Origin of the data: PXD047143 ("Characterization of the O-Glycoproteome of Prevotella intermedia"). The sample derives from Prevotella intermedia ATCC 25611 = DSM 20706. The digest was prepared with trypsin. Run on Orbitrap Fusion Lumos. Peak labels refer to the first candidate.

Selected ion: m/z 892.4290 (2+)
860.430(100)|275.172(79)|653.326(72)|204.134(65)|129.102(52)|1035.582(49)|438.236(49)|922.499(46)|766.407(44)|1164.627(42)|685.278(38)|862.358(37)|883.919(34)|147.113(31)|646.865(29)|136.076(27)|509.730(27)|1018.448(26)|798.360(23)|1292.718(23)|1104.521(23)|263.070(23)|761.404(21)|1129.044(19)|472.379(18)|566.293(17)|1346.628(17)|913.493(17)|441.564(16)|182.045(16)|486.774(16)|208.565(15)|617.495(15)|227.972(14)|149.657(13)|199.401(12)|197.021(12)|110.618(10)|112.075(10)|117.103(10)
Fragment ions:
147.113 y1
204.134 y2
275.172 y3
438.236 y4
566.293 y5
653.326 y6
766.407 y7
922.499 y8
1035.582 y9
1164.627 y10
1292.718 y11
646.865 y11(2+)
761.404 y13(2+)
263.070 b2
862.358 b7
1018.448 b8
509.730 b8(2+)
1346.628 b11
129.102 y1-H2O
685.278 b6-CH4SO
798.360 b7-CH4SO
860.430 prec-CH4SO(2+)
883.919 prec-NH3(2+)
136.076 imm(Y)
Proposed sequence: DM[Oxidation]NDKEIK[Formyl]LSQYAGK
Probability: 90%
Runners-up: none
PTMs: oxidation on M2 and formylation on K8
Elemental formula: C75H122N20O28S
Matched intensity: 81%
Bonds covered: 12 of 14
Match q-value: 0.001
Measured neutral mass: 1782.843 Da
Stretches of unproven order: D1-M2, N3-D4